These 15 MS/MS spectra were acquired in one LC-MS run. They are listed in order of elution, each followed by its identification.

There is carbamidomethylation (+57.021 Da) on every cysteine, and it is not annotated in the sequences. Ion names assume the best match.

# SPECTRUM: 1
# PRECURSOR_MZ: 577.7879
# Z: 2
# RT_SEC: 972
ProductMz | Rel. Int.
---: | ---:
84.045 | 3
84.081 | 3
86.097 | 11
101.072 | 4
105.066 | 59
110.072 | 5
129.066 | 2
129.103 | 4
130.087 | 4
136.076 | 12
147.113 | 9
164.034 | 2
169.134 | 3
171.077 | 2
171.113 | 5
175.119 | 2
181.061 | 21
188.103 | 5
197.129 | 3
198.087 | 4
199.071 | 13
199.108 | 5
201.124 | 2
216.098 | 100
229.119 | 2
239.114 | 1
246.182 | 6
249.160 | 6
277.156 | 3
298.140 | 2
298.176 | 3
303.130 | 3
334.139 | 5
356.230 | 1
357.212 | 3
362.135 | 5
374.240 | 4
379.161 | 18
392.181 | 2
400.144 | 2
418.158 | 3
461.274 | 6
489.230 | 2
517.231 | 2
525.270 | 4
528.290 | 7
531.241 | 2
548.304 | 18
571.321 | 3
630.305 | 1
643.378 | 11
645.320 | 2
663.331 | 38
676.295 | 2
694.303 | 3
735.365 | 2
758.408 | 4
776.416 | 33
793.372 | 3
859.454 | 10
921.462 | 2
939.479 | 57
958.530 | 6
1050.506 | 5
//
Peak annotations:
- imm Q-NH3, 84.045
- imm K-NH3, 84.081
- imm L/I, 86.097
- imm Q, 101.072
- y1-H2O, 129.103
- y1-NH3, 130.087
- imm Y, 136.076
- y1, 147.113
- a2, 188.103
- b2-H2O, 198.087
- b2-NH3, 199.071
- int. LD-CO, 201.124
- b2, 216.098
- int. LD, 229.119
- y2, 246.182
- int. YL-CO, 249.160
- int. YL, 277.156
- int. SSQ, 303.130
- y3-H2O, 356.230
- y3-NH3, 357.212
- b3-NH3, 362.135
- y3, 374.240
- b3, 379.161
- int. YLD, 392.181
- int. DSSQ, 418.158
- y4, 461.274
- y9-H2O++, 525.270
- y5, 548.304
- y6-H2O, 645.320
- y6, 663.331
- b6-H2O, 676.295
- b6, 694.303
- y7-H2O, 758.408
- y7, 776.416
- y8-H2O, 921.462
- y8, 939.479
- y9-NH3, 1050.506
Putative IDs:
1. SQYLDSSQVK: 99%
Backbone bonds with an ion: 8 of 9
From protein: Stalled ribosome sensor GCN1 (GCN1, Q92616)

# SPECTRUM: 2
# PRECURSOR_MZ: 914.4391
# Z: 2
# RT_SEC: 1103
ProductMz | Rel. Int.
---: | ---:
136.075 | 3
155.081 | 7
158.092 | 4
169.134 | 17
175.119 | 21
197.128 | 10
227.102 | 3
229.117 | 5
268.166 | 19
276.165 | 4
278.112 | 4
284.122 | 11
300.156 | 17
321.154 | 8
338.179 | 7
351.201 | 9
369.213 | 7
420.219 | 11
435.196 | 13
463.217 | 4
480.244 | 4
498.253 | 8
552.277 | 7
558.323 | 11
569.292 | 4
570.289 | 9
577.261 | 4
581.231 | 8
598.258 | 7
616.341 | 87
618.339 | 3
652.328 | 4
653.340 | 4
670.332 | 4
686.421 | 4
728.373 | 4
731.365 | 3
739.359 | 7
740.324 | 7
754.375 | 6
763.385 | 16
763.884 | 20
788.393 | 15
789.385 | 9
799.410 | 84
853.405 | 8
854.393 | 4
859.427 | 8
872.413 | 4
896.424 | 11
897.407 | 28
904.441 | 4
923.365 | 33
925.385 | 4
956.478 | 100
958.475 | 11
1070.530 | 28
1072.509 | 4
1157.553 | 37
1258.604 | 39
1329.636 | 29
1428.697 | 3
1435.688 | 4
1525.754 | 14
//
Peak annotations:
- b2-H2O, 155.081
- y1-NH3, 158.092
- int. PV-CO, 169.134
- y1, 175.119
- int. PV, 197.128
- int. EP, 227.102
- int. PVA, 268.166
- y2, 276.165
- b3-H2O, 284.122
- int. PVAT, 369.213
- y4, 420.219
- b5-H2O, 480.244
- b5, 498.253
- b6, 569.292
- int. PVATSN, 570.289
- y6, 616.341
- b7-H2O, 652.328
- b7, 670.332
- y7, 731.365
- b8-H2O, 739.359
- y16-H2O++, 754.375
- y16++, 763.385
- y16++ iso1, 763.884
- y8, 788.393
- b9-H2O, 853.405
- b9-NH3, 854.393
- y9, 859.427
- y10, 956.478
- y11, 1070.530
- y12, 1157.553
- y13, 1258.604
- y14, 1329.636
- y15, 1428.697
- y16, 1525.754
Putative IDs:
1. ATEPVATSNPAGDPVGSTR with an M+1 precursor: 90%
Backbone bonds with an ion: 14 of 18
From protein: Inverted formin-2 (INF2, Q27J81)

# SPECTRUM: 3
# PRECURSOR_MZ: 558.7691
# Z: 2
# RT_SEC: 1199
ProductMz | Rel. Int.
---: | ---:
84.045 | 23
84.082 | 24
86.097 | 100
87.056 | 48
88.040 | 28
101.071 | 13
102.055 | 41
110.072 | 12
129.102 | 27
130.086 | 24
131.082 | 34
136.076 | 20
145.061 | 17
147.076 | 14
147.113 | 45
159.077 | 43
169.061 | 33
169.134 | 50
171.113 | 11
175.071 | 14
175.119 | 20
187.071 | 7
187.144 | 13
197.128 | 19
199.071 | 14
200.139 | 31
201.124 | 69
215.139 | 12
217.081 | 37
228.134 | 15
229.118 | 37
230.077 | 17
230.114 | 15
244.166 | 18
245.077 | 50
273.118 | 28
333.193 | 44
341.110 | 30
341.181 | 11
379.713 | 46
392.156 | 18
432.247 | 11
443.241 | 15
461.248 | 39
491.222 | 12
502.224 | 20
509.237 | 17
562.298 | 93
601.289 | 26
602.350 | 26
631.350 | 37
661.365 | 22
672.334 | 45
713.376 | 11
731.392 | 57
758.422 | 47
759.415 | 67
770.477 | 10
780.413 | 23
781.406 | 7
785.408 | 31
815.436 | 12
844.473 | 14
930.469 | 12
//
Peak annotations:
- imm E-H2O, 84.045
- imm K-NH3, 84.082
- imm Q, 101.071
- a1, 102.055
- y1-H2O, 129.102
- y1-NH3, 130.086
- y1, 147.113
- a2, 159.077
- b2-H2O, 169.061
- b2, 187.071
- int. GN[Deamidated]G, 230.077
- y2, 333.193
- b4-H2O, 341.110
- y6++, 379.713
- y3-H2O, 443.241
- y3, 461.248
- y4, 562.298
- y5, 661.365
- y6, 758.422
- y7, 815.436
- y8, 930.469
Putative IDs:
1. EGN[Deamidated]GPVTQWK: 99%
Backbone bonds with an ion: 8 of 9
From protein: Spindlin-1 (SPIN1, Q9Y657)

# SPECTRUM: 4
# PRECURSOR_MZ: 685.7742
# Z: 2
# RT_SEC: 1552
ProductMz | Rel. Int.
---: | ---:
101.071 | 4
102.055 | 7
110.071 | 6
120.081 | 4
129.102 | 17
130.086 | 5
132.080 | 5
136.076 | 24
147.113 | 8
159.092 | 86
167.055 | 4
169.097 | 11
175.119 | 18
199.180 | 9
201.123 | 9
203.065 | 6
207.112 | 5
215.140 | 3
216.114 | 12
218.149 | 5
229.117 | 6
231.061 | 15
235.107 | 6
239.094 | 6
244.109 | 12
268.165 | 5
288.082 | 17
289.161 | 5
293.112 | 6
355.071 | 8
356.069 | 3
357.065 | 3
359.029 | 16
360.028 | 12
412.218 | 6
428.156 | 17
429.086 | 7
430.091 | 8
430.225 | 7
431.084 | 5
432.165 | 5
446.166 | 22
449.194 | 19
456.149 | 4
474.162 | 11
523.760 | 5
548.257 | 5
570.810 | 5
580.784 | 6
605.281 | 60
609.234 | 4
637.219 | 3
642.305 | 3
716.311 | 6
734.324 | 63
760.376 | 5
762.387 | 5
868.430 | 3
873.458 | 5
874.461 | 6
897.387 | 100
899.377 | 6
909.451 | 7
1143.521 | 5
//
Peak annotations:
- imm E, 102.055
- imm Y, 136.076
- imm W, 159.092
- y1, 175.119
- a2, 203.065
- int. GW-CO, 216.114
- b2, 231.061
- int. GW, 244.109
- b3, 288.082
- y2, 289.161
- int. YE, 293.112
- y3-NH3, 432.165
- a4, 446.166
- y3, 449.194
- b4-H2O, 456.149
- b4, 474.162
- y4, 548.257
- y5, 605.281
- a5, 609.234
- b5, 637.219
- y6-H2O, 716.311
- y6, 734.324
- y7, 897.387
Putative IDs:
1. DDGWYEGVCNR: 99%
Backbone bonds with an ion: 9 of 10
From protein: Abl interactor 1 (ABI1, Q8IZP0)

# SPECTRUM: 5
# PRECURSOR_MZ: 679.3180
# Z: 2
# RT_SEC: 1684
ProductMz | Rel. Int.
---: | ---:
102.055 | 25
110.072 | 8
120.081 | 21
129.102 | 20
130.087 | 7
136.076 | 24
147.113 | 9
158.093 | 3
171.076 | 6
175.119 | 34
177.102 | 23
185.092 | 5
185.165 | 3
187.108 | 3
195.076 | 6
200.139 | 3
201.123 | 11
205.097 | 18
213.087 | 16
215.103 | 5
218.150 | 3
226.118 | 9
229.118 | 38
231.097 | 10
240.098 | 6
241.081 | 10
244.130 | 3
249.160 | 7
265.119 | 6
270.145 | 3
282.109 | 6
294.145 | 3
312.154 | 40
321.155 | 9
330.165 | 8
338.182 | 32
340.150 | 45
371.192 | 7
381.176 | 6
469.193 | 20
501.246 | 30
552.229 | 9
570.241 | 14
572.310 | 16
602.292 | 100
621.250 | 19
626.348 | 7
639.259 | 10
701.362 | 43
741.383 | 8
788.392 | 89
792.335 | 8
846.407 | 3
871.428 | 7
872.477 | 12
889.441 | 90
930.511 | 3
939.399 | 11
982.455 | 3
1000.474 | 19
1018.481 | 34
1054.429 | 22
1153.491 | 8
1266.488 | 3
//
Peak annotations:
- imm E, 102.055
- imm Y, 136.076
- y1-NH3, 158.093
- y1, 175.119
- int. SV, 187.108
- int. VT, 201.123
- a2, 213.087
- int. EV, 229.118
- int. ET, 231.097
- b2, 241.081
- int. TY, 265.119
- a3, 312.154
- y2-NH3, 321.155
- int. VET, 330.165
- y2, 338.182
- b3, 340.150
- b4, 469.193
- y3, 501.246
- b5-H2O, 552.229
- b5, 570.241
- y4, 602.292
- b6-H2O, 639.259
- y5, 701.362
- y6, 788.392
- y7-H2O, 871.428
- y7, 889.441
- y8-H2O, 1000.474
- y8, 1018.481
Putative IDs:
1. [Gln->pyro-Glu]-QEVETSVTYYR: 99%
Backbone bonds with an ion: 9 of 10
From protein: Cytochrome b5 type B (CYB5B, O43169)

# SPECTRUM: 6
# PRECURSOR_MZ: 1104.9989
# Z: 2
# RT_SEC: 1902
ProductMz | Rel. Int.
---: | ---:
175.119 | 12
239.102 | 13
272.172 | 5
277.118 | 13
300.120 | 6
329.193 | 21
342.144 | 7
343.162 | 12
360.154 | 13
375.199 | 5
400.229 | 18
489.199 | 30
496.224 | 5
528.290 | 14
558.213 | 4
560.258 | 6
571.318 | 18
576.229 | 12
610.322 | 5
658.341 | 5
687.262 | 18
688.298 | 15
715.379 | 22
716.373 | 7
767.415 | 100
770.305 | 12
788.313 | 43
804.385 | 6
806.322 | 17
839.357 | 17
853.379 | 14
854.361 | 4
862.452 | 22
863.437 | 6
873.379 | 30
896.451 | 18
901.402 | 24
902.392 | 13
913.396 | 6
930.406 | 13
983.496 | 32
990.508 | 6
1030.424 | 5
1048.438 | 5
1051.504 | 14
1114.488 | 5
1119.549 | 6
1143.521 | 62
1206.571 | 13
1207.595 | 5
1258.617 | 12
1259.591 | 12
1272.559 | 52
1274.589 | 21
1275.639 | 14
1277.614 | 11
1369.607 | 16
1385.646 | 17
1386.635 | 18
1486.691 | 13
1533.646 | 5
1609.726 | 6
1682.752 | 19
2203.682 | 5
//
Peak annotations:
- y1, 175.119
- y2, 272.172
- int. FE, 277.118
- y3, 329.193
- b3-NH3, 360.154
- y4, 400.229
- b4-NH3, 489.199
- y5, 528.290
- b5-NH3, 576.229
- y8, 767.415
- b7-NH3, 806.322
- y9, 896.451
- y10, 983.496
- b9-NH3, 1048.438
- y11, 1143.521
- y12, 1272.559
- y13, 1385.646
- y14, 1486.691
Putative IDs:
1. QTFESETLECSEPAAQAGPR with an M+1 precursor: 90%
Backbone bonds with an ion: 12 of 19
From protein: Dedicator of cytokinesis protein 8 (DOCK8, Q8NF50)

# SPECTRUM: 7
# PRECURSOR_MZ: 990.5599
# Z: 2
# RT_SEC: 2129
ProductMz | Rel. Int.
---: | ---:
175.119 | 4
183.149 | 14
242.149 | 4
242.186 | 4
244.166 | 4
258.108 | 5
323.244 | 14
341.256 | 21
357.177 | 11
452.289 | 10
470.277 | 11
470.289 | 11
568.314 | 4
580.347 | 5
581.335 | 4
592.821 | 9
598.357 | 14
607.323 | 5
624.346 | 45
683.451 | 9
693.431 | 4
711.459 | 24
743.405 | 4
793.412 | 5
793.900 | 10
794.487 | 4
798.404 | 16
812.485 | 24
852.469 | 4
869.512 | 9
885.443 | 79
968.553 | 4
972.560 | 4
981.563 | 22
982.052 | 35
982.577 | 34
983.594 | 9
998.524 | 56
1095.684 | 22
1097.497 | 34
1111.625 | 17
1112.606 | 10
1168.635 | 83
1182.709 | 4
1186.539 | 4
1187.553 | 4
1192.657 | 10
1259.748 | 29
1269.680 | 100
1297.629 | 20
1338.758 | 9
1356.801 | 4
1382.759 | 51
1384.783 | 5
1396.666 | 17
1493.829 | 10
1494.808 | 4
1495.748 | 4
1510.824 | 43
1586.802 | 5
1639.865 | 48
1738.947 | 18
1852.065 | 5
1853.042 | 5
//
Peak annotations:
- y1, 175.119
- int. QL, 242.149
- b2, 242.186
- int. EQ, 258.108
- b3-H2O, 323.244
- b3, 341.256
- int. VEQ, 357.177
- b4-H2O, 452.289
- y4, 470.277
- b4, 470.289
- b5-H2O, 580.347
- b5-NH3, 581.335
- b5, 598.357
- y6-NH3, 607.323
- y6, 624.346
- b6-H2O, 693.431
- b7-H2O, 794.487
- y8, 798.404
- b7, 812.485
- b8-NH3, 852.469
- b8, 869.512
- y9, 885.443
- precursor-H2O++, 981.563
- precursor-NH3++, 982.052
- b9, 982.577
- y10, 998.524
- b10, 1095.684
- y11, 1111.625
- y12, 1168.635
- b11, 1182.709
- y13, 1269.680
- b13-H2O, 1338.758
- y14, 1382.759
- b15-NH3, 1493.829
- b15, 1510.824
- y16, 1639.865
- y17, 1738.947
Putative IDs:
1. KLVEQLTGLISSSPGPPTR: 99%
Backbone bonds with an ion: 13 of 18
From protein: HEAT repeat-containing protein 5B (HEATR5B, Q9P2D3)

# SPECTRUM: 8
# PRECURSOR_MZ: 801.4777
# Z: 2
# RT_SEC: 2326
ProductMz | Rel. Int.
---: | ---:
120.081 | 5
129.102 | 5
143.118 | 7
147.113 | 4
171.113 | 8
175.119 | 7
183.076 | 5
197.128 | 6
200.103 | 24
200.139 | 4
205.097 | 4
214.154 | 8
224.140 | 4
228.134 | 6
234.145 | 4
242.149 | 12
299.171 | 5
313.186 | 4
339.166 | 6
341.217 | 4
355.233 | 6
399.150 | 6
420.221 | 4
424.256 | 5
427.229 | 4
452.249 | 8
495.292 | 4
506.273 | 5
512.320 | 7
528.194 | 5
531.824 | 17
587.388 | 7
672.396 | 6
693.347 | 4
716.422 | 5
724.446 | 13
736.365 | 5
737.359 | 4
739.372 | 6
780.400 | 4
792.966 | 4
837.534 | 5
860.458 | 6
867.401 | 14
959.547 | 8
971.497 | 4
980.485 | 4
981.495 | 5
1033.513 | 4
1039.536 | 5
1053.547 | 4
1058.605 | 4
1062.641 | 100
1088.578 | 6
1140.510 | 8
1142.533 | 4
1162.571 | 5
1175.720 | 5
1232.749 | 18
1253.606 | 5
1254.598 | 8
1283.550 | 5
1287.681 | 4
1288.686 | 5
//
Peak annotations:
- a2, 143.118
- b2, 171.113
- y1, 175.119
- int. AQ, 200.103
- a3, 214.154
- b3-H2O, 224.140
- b3, 242.149
- int. QGL, 299.171
- int. LAQ, 313.186
- b5, 427.229
- y9++, 531.824
- y5, 587.388
- y12-NH3++, 672.396
- y13++, 716.422
- y6, 724.446
- precursor-NH3++, 792.966
- y7, 837.534
- y9, 1062.641
- y10, 1175.720
- y11, 1232.749
Putative IDs:
1. GLAQGLPQLHSLVLR: 99%
Backbone bonds with an ion: 9 of 14
From protein: Leucine-rich repeat-containing protein 47 (LRRC47, Q8N1G4)

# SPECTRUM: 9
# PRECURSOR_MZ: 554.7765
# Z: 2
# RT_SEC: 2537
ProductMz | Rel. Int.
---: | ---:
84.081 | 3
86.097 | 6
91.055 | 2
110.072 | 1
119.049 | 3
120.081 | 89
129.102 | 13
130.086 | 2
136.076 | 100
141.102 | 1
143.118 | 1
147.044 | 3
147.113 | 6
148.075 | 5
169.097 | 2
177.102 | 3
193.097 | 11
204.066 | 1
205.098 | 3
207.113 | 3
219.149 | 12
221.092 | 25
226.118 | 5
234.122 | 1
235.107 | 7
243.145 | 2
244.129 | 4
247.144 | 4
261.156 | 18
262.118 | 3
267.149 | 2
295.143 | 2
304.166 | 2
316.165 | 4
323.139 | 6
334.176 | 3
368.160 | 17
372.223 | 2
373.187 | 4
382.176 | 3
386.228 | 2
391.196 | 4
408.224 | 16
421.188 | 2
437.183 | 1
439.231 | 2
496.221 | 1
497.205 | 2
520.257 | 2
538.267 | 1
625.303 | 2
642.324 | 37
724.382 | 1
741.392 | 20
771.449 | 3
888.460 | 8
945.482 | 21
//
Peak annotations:
- imm K-NH3, 84.081
- imm F, 120.081
- y1-H2O, 129.102
- y1-NH3, 130.086
- imm Y, 136.076
- y1, 147.113
- int. GF-CO, 177.102
- a2, 193.097
- int. GF, 205.098
- int. SF-CO, 207.113
- int. FV-CO, 219.149
- b2, 221.092
- int. FN-CO, 234.122
- int. SF, 235.107
- y2-H2O, 243.145
- y2-NH3, 244.129
- int. FV, 247.144
- y2, 261.156
- int. FN, 262.118
- int. FF-CO, 267.149
- int. FF, 295.143
- int. GFV, 304.166
- int. FVS-H2O, 316.165
- int. FVS, 334.176
- b3, 368.160
- int. SFF, 382.176
- y3-NH3, 391.196
- y3, 408.224
- int. SFFN, 496.221
- y4-NH3, 538.267
- y5-NH3, 625.303
- y5, 642.324
- y6, 741.392
- y7, 888.460
- y8, 945.482
Putative IDs:
1. YGFVSFFNK: 99%
Backbone bonds with an ion: 7 of 8
From protein: Cytotoxic granule associated RNA binding protein TIA1 (TIA1, P31483)

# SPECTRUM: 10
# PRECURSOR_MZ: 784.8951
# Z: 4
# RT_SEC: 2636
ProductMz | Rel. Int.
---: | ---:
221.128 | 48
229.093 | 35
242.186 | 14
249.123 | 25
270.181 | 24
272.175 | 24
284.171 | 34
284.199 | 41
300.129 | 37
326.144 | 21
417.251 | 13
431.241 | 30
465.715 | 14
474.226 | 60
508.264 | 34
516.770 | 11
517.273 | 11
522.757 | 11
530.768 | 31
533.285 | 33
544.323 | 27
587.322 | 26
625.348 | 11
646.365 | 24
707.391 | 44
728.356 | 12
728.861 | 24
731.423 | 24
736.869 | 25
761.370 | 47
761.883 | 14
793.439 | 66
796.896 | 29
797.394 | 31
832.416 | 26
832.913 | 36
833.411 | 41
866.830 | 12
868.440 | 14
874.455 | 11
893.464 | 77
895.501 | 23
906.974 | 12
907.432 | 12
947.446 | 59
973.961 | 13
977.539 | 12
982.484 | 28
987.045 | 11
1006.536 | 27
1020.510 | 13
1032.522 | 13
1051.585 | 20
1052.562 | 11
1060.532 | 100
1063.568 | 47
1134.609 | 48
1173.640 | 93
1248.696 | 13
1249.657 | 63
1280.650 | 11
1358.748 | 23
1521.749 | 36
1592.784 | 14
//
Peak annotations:
- int. NN, 229.093
- a2, 272.175
- y2, 284.171
- int. NNA, 300.129
- int. PNN, 326.144
- y3, 431.241
- b8-NH3++, 465.715
- b8++, 474.226
- b4, 508.264
- b9++, 530.768
- y4, 544.323
- y5, 707.391
- b13-NH3++, 728.356
- b13-NH3++ iso1, 728.861
- b13++, 736.869
- y13++, 761.370
- y14++, 796.896
- y14++ iso1, 797.394
- y15++, 832.416
- y15++ iso1, 832.913
- b7, 833.411
- y6, 893.464
- b8, 947.446
- y7, 1006.536
- b9, 1060.532
- y8, 1063.568
- y9, 1134.609
- y13, 1521.749
- y14, 1592.784
Putative IDs:
1. WIAHPNNNLINNAAAGSQDAGIWYLFHK with an M+1 precursor: 90%
Backbone bonds with an ion: 15 of 27
From protein: Cell surface hyaluronidase CEMIP2 (CEMIP2, Q9UHN6)
Another precursor seems to contribute: TFEGNLTTKPINGAIFIFNPR (3+), giving b2 249.123, y4 533.285, y5 646.365, y6 793.439, y12 1358.748

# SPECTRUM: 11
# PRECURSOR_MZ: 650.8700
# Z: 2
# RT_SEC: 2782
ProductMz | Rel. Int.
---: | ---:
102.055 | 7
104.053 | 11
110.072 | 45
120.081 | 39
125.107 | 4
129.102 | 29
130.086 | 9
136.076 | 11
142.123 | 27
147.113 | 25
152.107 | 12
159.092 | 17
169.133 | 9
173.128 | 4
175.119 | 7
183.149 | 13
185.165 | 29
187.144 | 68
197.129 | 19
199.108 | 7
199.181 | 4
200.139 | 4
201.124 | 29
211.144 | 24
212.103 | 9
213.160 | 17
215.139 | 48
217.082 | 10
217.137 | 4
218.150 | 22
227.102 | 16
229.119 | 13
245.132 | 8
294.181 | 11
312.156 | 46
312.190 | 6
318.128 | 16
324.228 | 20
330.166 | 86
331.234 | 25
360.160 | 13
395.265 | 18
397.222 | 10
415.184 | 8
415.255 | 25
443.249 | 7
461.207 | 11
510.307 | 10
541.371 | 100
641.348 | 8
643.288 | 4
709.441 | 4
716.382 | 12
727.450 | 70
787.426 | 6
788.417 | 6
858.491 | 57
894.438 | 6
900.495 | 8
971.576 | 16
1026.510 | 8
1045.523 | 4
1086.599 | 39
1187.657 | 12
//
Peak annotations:
- imm M, 104.053
- y1-H2O, 129.102
- y1-NH3, 130.086
- y1, 147.113
- imm W, 159.092
- int. PI-CO, 183.149
- a2, 187.144
- b2-H2O, 197.129
- y2-H2O, 200.139
- y2-NH3, 201.124
- int. PI, 211.144
- b2, 215.139
- int. TD, 217.082
- int. IM-CO, 217.137
- y2, 218.150
- int. DI, 229.119
- int. IM, 245.132
- b3-H2O, 312.156
- int. MW, 318.128
- int. PII, 324.228
- b3, 330.166
- y3, 331.234
- int. DIM, 360.160
- int. PIIA, 395.265
- int. WPI, 397.222
- a4, 415.255
- b4, 443.249
- int. TDIM, 461.207
- int. WPII, 510.307
- y5, 541.371
- y6, 727.450
- y7, 858.491
- y8, 971.576
- y9, 1086.599
- y10, 1187.657
Putative IDs:
1. LTDIMWPIIAK: 99%
Backbone bonds with an ion: 9 of 10
From protein: Bifunctional coenzyme A synthase (COASY, Q13057)

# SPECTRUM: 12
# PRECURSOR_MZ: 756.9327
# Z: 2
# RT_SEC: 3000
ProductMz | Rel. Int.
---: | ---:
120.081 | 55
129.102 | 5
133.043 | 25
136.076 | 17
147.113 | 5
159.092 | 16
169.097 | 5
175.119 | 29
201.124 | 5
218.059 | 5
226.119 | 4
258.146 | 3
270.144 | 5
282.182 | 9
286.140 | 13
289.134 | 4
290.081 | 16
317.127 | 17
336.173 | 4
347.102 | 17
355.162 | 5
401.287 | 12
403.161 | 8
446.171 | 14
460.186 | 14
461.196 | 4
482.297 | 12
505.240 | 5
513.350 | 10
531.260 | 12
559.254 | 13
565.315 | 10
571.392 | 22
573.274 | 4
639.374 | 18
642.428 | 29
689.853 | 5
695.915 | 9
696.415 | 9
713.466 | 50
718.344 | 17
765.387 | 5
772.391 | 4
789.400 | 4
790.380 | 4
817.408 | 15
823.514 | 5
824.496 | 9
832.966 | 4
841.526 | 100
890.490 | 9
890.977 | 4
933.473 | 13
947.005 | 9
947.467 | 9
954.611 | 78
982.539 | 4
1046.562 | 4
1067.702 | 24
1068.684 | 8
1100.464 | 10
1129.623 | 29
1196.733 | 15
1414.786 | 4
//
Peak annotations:
- a2, 129.102
- imm C(cam), 133.043
- y1, 175.119
- int. GC, 218.059
- a3, 289.134
- int. CE, 290.081
- b3, 317.127
- int. GCE, 347.102
- y3, 401.287
- int. CEL, 403.161
- b4, 446.171
- int. GCEL, 460.186
- a5, 531.260
- b5, 559.254
- y5, 571.392
- y6, 642.428
- y7, 713.466
- y8-NH3, 824.496
- y8, 841.526
- y9, 954.611
- y10, 1067.702
- y11, 1196.733
Putative IDs:
1. VGCELIQAAGILLR: 99%
Backbone bonds with an ion: 9 of 13
From protein: Cyclin-L2 (CCNL2, Q96S94)

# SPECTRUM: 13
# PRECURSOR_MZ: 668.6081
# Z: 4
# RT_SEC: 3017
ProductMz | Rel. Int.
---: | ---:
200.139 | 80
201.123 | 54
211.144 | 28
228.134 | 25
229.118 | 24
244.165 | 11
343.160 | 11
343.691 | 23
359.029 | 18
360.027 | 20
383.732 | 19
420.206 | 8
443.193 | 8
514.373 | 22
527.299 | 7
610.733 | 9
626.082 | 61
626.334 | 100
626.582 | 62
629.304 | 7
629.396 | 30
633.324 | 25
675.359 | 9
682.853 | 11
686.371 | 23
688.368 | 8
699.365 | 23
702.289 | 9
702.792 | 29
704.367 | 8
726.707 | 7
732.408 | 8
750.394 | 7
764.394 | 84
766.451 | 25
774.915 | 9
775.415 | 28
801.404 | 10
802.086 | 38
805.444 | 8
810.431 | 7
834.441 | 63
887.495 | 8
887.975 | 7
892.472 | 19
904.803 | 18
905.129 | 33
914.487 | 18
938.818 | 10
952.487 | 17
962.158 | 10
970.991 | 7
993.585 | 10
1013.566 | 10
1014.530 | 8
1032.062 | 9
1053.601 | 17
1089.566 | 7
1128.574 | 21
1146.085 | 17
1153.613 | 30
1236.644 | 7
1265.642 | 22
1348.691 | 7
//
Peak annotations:
- int. LND, 343.160
- y6++, 383.732
- y4, 514.373
- y20++++, 626.082
- y20++++ iso1, 626.334
- y20++++ iso2, 626.582
- y5, 629.396
- y18+++, 764.394
- y6, 766.451
- y12++, 775.415
- y19+++, 802.086
- y20+++, 834.441
- y8, 993.585
- y18++, 1146.085
- y9, 1153.613
Putative IDs:
1. GIPLNDQDRIPWLCNLHDILLR: 90%
Backbone bonds with an ion: 9 of 21
From protein: Probable gluconokinase (IDNK, Q5T6J7)

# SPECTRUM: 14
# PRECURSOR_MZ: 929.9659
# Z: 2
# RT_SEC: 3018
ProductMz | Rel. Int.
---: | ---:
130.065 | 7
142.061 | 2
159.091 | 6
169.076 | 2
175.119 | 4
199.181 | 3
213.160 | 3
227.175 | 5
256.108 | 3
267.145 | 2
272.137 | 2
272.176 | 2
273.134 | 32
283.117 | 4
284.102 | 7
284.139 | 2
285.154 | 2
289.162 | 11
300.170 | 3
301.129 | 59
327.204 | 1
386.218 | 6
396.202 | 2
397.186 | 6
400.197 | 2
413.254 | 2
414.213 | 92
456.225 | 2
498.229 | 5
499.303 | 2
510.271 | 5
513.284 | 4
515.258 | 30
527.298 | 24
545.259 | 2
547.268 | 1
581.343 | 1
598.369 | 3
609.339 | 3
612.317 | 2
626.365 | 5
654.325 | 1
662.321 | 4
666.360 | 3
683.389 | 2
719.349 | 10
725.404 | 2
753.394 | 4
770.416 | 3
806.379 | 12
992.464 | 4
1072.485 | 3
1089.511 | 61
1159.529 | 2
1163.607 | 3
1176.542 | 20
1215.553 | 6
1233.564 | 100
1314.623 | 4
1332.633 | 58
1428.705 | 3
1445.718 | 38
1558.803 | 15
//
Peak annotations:
- imm W, 159.091
- y1, 175.119
- int. LL-CO, 199.181
- int. LV, 213.160
- int. LL, 227.175
- y2-NH3, 272.137
- int. WL-CO, 272.176
- a2, 273.134
- b2-H2O, 283.117
- b2-NH3, 284.102
- int. PW, 284.139
- y2, 289.162
- int. WL, 300.170
- b2, 301.129
- a3, 386.218
- b3-H2O, 396.202
- b3-NH3, 397.186
- y3-H2O, 400.197
- int. WLL, 413.254
- b3, 414.213
- y4-NH3, 498.229
- a4, 499.303
- b4-NH3, 510.271
- y4, 515.258
- b4, 527.298
- y9++, 545.259
- a5, 598.369
- b5-NH3, 609.339
- b5, 626.365
- y5, 662.321
- b6-NH3, 666.360
- b6, 683.389
- y6, 719.349
- b7-NH3, 753.394
- b7, 770.416
- y7, 806.379
- y8, 992.464
- y9-NH3, 1072.485
- y9, 1089.511
- y10, 1176.542
- y11-H2O, 1215.553
- y11, 1233.564
- y12-H2O, 1314.623
- y12, 1332.633
- y13, 1445.718
- y14, 1558.803
Putative IDs:
1. NWLLVGSPWSGFPENR: 99%
Backbone bonds with an ion: 13 of 15
From protein: Integrin alpha-2 (ITGA2, P17301)

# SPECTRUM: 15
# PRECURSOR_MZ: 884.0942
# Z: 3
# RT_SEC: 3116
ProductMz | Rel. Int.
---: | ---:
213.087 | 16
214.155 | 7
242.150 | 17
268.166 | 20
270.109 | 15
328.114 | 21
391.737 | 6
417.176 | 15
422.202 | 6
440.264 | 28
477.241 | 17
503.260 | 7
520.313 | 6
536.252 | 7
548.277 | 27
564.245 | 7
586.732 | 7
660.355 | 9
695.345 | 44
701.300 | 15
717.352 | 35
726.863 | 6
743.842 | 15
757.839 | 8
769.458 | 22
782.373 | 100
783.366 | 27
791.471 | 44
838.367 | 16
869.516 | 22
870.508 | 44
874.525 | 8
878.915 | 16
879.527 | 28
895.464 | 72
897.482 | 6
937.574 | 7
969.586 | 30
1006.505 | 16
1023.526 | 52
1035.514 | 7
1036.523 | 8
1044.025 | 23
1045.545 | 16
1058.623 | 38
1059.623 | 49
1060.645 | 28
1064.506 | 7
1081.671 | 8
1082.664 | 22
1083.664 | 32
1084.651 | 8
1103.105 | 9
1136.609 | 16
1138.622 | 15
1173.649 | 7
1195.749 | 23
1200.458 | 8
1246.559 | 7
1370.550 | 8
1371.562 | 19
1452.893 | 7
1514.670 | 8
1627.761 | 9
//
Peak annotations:
- int. GPD, 270.109
- b4, 417.176
- y4, 477.241
- y9-H2O++, 503.260
- a5, 536.252
- y5, 548.277
- b5, 564.245
- y6, 695.345
- b13++, 701.300
- b14++, 757.839
- y7, 782.373
- y8, 895.464
- y9-NH3, 1006.505
- y9, 1023.526
- y19-NH3++, 1035.514
- y19++, 1044.025
- y10, 1136.609
- b14, 1514.670
- b15, 1627.761
Putative IDs:
1. FGPDFPGTHCLGDLLQLSFASSQR: 90%
Backbone bonds with an ion: 10 of 23
From protein: Calcineurin-binding protein cabin-1 (CABIN1, Q9Y6J0)

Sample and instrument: Species: Homo sapiens. The experiment used HCD for fragmentation.